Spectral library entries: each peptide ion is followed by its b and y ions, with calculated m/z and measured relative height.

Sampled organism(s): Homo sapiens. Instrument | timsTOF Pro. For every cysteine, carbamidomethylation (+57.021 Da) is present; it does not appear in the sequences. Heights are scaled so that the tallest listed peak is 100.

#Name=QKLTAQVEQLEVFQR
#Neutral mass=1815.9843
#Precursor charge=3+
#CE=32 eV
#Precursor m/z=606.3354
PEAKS
549.314 100% (y4)
678.357 82% (y5)
449.753 81% (b8^2+)
570.325 80% (b10^2+)
450.246 77% (y3)
670.388 68% (b6)
791.441 68% (y6)
542.330 63% (b5)
303.178 56% (y2)
1026.558 39% (b9)
898.499 27% (b8)
1048.542 22% (y8)
769.457 21% (b7)
919.500 9% (y7)
END

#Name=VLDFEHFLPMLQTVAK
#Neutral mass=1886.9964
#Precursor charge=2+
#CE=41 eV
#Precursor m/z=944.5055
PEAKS
317.218 100% (y3)
1001.509 81% (b8)
418.266 74% (y4)
741.357 68% (b6)
659.409 59% (y6)
1284.713 58% (y11)
887.502 53% (y8)
475.255 48% (b4)
1470.745 42% (b12)
546.325 38% (y5)
1229.602 35% (b10)
1000.586 33% (y9)
1147.654 32% (y10)
888.425 19% (b7)
END

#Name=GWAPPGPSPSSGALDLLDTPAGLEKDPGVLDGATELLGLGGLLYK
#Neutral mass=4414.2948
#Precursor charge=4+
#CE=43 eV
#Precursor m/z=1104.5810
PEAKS
820.493 100% (y8)
1342.664 64% (b28^2+)
1298.715 61% (y26^2+)
593.366 58% (y5)
1175.703 56% (y11)
315.145 53% (b3)
1265.627 47% (b26^2+)
1250.189 43% (y25^2+)
933.577 42% (y9)
310.176 40% (y2)
638.879 40% (y12^2+)
412.198 39% (b4)
750.357 36% (b8)
763.471 36% (y7)
650.387 32% (y6)
1046.661 28% (y10)
END

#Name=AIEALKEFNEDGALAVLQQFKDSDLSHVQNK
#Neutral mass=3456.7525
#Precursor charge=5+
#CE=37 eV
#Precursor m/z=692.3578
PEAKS
625.342 100% (y5)
1035.553 91% (y18^2+)
709.357 88% (y12^2+)
1157.095 83% (y21^2+)
385.208 74% (b4)
626.387 74% (b6)
488.283 70% (y4)
389.214 65% (y3)
893.958 56% (y15^2+)
979.010 56% (y17^2+)
1417.707 38% (y12)
943.492 31% (y16^2+)
755.430 9% (b7)
1535.280 9% (b28^2+)
END

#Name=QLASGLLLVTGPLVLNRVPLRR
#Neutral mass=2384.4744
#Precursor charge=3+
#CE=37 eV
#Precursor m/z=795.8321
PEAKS
695.444 100% (y12^2+)
512.330 77% (y8^2+)
796.526 71% (y6)
965.128 68% (y17^2+)
313.187 64% (b3)
796.493 54% (b8)
852.044 52% (y15^2+)
1037.155 51% (y19^2+)
1072.673 44% (y20^2+)
795.502 42% (y14^2+)
570.325 36% (b6)
683.409 32% (b7)
993.639 31% (y18^2+)
1129.215 31% (y21^2+)
908.586 29% (y16^2+)
745.968 14% (y13^2+)
END

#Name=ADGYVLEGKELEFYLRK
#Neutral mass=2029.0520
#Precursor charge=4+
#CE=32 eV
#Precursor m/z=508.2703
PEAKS
706.383 100% (y11^2+)
968.556 82% (y7)
579.361 67% (y4)
726.430 51% (y5)
855.472 49% (y6)
1097.599 36% (y8)
END

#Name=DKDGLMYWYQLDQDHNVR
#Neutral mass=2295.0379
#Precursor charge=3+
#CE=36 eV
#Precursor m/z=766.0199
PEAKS
244.129 100% (b2)
562.776 94% (y9^2+)
737.347 93% (y11^2+)
660.302 86% (b6)
525.289 85% (y4)
644.307 79% (y10^2+)
359.156 73% (b3)
884.399 70% (y13^2+)
940.941 69% (y14^2+)
505.226 67% (b8^2+)
818.879 64% (y12^2+)
388.230 62% (y3)
823.365 62% (b7)
529.262 60% (b5)
1287.608 54% (y10)
1009.445 53% (b8)
883.402 52% (y7)
442.204 43% (y7^2+)
768.375 42% (y6)
640.316 41% (y5)
416.178 37% (b4)
1026.965 27% (y16^2+)
996.486 19% (y8)
764.842 7% (b12^2+)
END

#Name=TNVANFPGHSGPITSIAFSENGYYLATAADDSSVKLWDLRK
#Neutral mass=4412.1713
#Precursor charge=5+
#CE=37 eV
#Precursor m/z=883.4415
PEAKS
731.388 100% (y12^2+)
1136.584 96% (y20^2+)
541.754 83% (b11^2+)
416.298 77% (y3)
1026.542 69% (y18^2+)
616.362 63% (y10^2+)
888.468 62% (y16^2+)
945.010 58% (y17^2+)
832.923 57% (b17^2+)
1100.027 56% (b22^2+)
1025.480 50% (b10)
717.404 49% (y5)
802.426 49% (y14^2+)
852.949 49% (y15^2+)
1301.643 48% (y23^2+)
766.907 44% (y13^2+)
1108.073 33% (y19^2+)
647.315 25% (b6)
1181.559 21% (b23^2+)
END